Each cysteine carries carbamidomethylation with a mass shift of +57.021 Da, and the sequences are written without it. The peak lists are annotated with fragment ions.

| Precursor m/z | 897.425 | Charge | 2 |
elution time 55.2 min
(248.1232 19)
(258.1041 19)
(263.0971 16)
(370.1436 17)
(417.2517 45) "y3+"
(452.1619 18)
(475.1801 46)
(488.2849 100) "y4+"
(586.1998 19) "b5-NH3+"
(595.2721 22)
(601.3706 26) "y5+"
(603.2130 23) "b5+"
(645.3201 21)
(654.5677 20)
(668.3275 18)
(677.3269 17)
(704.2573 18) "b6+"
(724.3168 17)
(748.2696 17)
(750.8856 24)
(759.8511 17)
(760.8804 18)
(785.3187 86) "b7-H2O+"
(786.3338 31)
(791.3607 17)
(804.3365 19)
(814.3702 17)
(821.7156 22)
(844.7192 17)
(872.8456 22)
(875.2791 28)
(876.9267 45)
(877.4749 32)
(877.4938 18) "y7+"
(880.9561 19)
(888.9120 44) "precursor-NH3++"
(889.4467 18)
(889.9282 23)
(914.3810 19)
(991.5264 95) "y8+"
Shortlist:
1. DTEQETVNEFLAK[Carbamyl]AR (confidence 0.40)
2. another sequence or form (confidence 0.60)

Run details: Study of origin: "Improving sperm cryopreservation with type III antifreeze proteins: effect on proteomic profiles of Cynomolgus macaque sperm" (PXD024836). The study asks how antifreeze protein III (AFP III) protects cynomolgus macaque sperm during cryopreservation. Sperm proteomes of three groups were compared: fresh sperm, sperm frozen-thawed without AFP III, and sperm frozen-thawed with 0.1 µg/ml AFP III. For digestion, trypsin was used. The experiment used timsTOF Pro as its mass spectrometer.